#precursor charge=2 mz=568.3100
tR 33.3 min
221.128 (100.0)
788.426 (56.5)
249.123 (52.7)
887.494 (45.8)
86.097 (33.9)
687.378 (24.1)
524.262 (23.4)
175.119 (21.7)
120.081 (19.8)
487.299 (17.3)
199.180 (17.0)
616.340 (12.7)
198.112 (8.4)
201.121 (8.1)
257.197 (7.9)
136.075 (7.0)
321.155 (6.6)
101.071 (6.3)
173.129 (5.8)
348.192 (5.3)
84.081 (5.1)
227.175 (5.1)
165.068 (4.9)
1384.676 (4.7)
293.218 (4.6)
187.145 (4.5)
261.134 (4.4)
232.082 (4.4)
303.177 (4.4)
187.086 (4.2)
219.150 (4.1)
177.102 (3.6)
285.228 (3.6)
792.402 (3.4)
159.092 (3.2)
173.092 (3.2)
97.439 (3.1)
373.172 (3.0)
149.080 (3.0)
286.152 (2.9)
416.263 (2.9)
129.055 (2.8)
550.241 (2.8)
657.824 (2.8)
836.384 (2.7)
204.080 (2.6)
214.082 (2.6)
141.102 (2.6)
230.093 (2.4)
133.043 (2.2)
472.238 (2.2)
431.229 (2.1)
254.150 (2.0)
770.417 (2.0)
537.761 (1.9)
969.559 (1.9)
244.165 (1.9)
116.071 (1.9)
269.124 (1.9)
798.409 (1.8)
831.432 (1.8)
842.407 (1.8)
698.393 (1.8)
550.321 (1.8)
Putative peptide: TFVTAEAIQR (prob. 99%)
Calculated mass: 1134.6033 Da; Error: +1.9 ppm; Bonds covered: 8 of 9; Precursor neutral mass: 1134.605 Da; Order not fixed by the main ion series: T1-F2
Annotated peaks: 86.097 = Imm-L/I | 101.071 = Imm-Q | 120.081 = Imm-F | 173.092 = internal-TA | 173.129 = internal-VT-CO | 175.119 = y1 | 201.121 = internal-VT | 221.128 = a2 | 249.123 = b2 | 286.152 = y2-NH3 | 303.177 = y2 | 348.192 = b3 | 373.172 = internal-TAEA | 416.263 = y3 | 431.229 = b4-H2O | 487.299 = y4 | 616.340 = y5 | 687.378 = y6 | 770.417 = y7-H2O | 788.426 = y7 | 887.494 = y8

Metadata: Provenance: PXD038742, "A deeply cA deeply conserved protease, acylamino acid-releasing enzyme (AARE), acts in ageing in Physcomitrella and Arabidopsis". Sample details: organism: Physcomitrella patens. The protein sample was treated with trypsin for digestion. What were the spectra measured on? Q Exactive.